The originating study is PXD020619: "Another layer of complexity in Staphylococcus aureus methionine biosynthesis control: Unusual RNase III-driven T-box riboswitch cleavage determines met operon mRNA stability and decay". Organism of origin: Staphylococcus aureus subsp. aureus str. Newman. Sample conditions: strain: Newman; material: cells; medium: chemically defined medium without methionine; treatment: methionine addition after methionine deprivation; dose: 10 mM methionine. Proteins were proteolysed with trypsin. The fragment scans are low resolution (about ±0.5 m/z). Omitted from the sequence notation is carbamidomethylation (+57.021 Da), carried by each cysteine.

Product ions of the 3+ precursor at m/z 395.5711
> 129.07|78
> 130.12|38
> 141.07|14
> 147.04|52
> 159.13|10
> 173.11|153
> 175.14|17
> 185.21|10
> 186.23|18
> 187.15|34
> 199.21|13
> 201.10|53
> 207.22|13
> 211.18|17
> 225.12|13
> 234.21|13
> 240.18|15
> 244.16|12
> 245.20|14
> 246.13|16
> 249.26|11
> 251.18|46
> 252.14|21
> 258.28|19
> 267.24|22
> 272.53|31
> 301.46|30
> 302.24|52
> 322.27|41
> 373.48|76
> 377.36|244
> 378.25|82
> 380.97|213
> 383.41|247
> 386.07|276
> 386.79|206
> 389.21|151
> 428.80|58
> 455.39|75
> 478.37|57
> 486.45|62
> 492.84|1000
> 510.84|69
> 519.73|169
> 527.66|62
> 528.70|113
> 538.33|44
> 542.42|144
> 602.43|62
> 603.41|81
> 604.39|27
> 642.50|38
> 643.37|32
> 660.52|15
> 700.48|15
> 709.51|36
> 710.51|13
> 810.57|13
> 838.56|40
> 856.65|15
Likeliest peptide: TVKRPEVVEK
Probability correct: 0.99
Calculated monoisotopic mass: 1183.6925 Da
Mass error: -0.8 ppm
Bonds covered: 6 of 9
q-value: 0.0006
Protein match: Transcription elongation factor GreA (greA, A6QHF1)
Residues: 26-35
Residues whose order the peaks leave open: R4-P5, E6-V8
Peak annotations:
ion	m/z
y8^2+	492.84
b9^2+	519.73
a2	173.11
y9^2+	542.42
y5	603.41
y1-H2O	129.07
b8^2+	455.39
y7^2+	428.80
b2	201.10
y1	147.04
y5^2+	302.24
y5 13C	604.39